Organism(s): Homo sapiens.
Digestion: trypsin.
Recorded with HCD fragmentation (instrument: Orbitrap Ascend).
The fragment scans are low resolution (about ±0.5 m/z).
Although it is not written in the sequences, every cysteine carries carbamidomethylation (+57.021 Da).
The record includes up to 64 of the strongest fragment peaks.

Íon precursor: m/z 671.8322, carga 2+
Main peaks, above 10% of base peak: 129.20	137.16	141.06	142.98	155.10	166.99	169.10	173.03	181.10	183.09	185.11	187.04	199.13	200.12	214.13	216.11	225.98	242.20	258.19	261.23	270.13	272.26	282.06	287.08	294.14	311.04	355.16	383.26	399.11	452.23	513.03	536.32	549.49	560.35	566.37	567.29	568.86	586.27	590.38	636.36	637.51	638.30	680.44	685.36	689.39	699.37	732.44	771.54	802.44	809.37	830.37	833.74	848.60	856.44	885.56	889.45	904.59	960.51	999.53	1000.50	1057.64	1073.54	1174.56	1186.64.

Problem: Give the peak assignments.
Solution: y1 (155.10) | y4 (560.35) | y5 (689.39) | y6 (802.44) | y7 (889.45) | y8 (960.51) | y9 (1073.54) | y10 (1174.56) | b2 (169.10) | b3 (270.13) | b4 (383.26) | b10 (1057.64) | y1-H2O (137.16) | a2 (141.06) | a3 (242.20) | y11^2+ or b7-H2O (636.36)

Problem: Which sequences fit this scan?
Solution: APTLASLENCMK(+8)
Estimated confidence: 0.99

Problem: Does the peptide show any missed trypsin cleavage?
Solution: None were missed.

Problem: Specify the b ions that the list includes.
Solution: b2, b3, b4 and b10.

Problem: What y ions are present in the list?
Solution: y1, y4, y5, y6, y7, y8, y9 and y10.

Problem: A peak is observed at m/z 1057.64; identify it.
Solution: You are looking at b10 at m/z 1057.64, which corresponds to the first 10 residues (APTLASLENC), charge 1+.